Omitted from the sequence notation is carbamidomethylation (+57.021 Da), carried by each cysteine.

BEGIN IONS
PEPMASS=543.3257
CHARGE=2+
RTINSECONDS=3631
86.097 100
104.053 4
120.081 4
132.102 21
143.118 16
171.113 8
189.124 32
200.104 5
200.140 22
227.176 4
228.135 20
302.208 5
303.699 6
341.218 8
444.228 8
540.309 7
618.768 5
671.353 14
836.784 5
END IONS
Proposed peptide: NIIAQMILGL 99%
PTMs: none | Elemental formula: C49H88N12O13S | Error: +5.0 ppm | Intensity explained: 88% | Bond coverage: 7 of 9 | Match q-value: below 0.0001 | Order not fixed by the main ion series: N1-I2, A4-Q5
Identified fragments:
86.097 Imm-L/I
189.124 y2
200.140 a2
132.102 y1
228.135 b2
671.353 b6
171.113 y2-H2O
341.218 b3
444.228 internal IAQM
540.309 b5
302.208 y3
200.104 internal AQ
227.176 internal II
104.053 Imm-M

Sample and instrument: The sample under study is from Burkholderia sp. H5.7(2011). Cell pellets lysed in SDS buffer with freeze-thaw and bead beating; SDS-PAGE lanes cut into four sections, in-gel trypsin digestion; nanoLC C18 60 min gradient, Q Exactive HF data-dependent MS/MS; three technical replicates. Sample conditions: strain: SRS-46; genome: SAMN08567954; material: cells; treatment: untreated (no uranium); dose: 0 µM uranium; time: 1 day; medium: 4 M medium with 0.04% yeast extract. Protease used: trypsin.